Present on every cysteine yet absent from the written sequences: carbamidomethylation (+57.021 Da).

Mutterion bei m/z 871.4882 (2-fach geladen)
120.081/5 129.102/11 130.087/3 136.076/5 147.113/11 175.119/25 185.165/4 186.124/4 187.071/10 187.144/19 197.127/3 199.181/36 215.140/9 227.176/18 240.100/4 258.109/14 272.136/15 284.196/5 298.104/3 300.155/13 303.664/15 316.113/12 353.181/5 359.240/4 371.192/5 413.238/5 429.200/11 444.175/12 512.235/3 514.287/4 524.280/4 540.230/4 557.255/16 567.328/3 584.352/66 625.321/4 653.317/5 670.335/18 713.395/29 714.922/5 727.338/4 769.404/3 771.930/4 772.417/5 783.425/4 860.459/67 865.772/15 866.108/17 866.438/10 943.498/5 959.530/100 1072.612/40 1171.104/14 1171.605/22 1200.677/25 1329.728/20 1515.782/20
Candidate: ILGEERIAFEPQALR [secure, 99%]
Mods: none
Chemical formula: C78H128N22O23
Intensity explained: 46%
Bonds covered: 9 of 14
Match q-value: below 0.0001
Protein: DNA polymerase III subunit gamma/tau (dnaX, A0AA89CE79)
Precursor neutral mass: 1740.962 Da
Order not shown by the fragments: R6-A8, P11-Q12, A13-L14
Annotated peaks: y7 (860.459), y5 (584.352), a2 (199.181), y6 (713.395), y10 (1200.677), y1 (175.119), y13 (1515.782), y11 (1329.728), b2 (227.176), internal-LGE (300.155), internal-GEE (316.113), internal-LGEE (429.200), internal-GE (187.071), b4 (413.238), Imm-F (120.081), b3 (284.196), y9-NH3^2+ (514.287), y3 (359.240), internal-GEE-H2O (298.104), y5-NH3 (567.328)

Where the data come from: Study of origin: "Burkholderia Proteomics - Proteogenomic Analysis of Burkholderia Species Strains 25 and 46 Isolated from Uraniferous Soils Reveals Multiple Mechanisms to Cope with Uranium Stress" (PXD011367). Taxonomy: Burkholderia sp. H5.7(2011). Recorded for this sample: strain: SRS-46; genome: SAMN08567954; material: cells; treatment: uranyl nitrate; dose: 1000 µM uranium; time: 1 day; medium: 4 M medium with 0.04% yeast extract. The protease used was trypsin. These spectra were measured on Q Exactive.